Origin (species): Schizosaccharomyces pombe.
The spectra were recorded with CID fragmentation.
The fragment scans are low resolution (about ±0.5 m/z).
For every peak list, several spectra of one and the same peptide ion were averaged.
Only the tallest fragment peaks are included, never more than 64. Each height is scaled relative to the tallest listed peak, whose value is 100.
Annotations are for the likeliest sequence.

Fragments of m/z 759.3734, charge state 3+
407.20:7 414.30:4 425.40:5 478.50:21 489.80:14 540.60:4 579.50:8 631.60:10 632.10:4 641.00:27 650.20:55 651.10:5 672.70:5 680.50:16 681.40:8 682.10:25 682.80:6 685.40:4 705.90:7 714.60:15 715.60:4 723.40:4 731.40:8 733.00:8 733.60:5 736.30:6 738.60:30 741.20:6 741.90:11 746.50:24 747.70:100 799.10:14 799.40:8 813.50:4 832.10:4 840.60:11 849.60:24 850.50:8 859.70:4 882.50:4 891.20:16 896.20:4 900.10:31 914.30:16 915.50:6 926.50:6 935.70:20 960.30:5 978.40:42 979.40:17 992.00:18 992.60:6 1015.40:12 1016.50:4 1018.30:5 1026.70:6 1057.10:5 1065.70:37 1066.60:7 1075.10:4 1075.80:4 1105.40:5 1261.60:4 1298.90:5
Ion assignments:
407.20 y3 +IM(+15.99)K
478.50 y4 +A
579.50 y5 +T
680.50 y6 +T
914.30 y8 +FS
1015.40 y9 +T
650.20 y11(2+) +PW
714.60 y12(2+) +E
1026.70 y17(2+)
736.30 b6
425.40 b7(2+) +I
978.40 b8 +E
489.80 b8(2+)
1261.60 b10 +PW
631.60 b10(2+)
682.10 b11(2+) +T
799.10 b13(2+) +FS
900.10 b15(2+) +TT
935.70 b16(2+) +A
992.00 b17(2+) +I
1065.70 b18(2+) +M(+15.99)
641.00 y11-H2O(2+)
746.50 b12-H2O(2+)
840.60 b14-H2O(2+)
891.20 b15-H2O(2+)
849.60 b14(2+) or b7
681.40 y6 M+1
979.40 b8 M+1
1016.50 y9 M+1
Candidate: SHWEPVIEPWTFSTTAIM(+15.99)K (prob. 99%)
PTMs: oxidation on M18; Chemical formula: C106H154N24O30S; Intensity explained: 62%; Source protein: Intermembrane lipid transfer protein vps1302 (vps1302, O42926); Residues: 1682-1700; Organism: Schizosaccharomyces pombe